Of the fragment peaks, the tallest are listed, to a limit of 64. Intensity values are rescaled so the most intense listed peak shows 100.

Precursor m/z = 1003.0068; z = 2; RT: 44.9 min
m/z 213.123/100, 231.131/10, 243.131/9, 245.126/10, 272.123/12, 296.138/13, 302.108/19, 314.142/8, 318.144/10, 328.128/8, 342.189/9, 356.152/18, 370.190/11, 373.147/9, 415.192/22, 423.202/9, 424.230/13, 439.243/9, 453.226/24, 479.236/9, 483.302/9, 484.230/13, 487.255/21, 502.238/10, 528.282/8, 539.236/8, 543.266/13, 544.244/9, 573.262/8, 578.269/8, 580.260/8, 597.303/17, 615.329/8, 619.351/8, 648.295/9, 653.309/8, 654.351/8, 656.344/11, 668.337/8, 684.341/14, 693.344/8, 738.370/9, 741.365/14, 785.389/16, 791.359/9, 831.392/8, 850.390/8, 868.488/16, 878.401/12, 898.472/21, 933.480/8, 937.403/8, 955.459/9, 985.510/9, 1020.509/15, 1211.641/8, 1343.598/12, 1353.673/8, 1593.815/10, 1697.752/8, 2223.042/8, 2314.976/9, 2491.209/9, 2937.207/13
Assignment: WDILQEISPEEIQPNPP, 99%
Modified residues: none
Explained intensity: 34%
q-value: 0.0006
Organism: Homo sapiens
Residues whose order the peaks leave open: W1-D2, P9-E10, E11-Q13, P14-N15
Identified fragments: 213.123 [y2] | 424.230 [y4] | 1020.509 [y9] | 302.108 [b2] | 415.192 [b3] | 528.282 [b4] | 656.344 [b5] | 785.389 [b6] | 898.472 [b7] | 985.510 [b8] | 1211.641 [b10] | 314.142 [internal SPE] | 356.152 [internal PEE]

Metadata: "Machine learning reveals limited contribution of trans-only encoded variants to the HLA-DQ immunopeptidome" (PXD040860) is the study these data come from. This sample is of Homo sapiens origin. The sample: run type: fraction series; strain: IHW09023; material: HLA-homozygous B lymphoblastoid cells; medium: RPMI with 15% fetal bovine serum and sodium pyruvate; extract: HLA-DQ-bound peptides (SPVL3 antibody affinity eluate); fraction: RP-HPLC fraction 26. Protease: none. Spectra were acquired on TripleTOF 5600.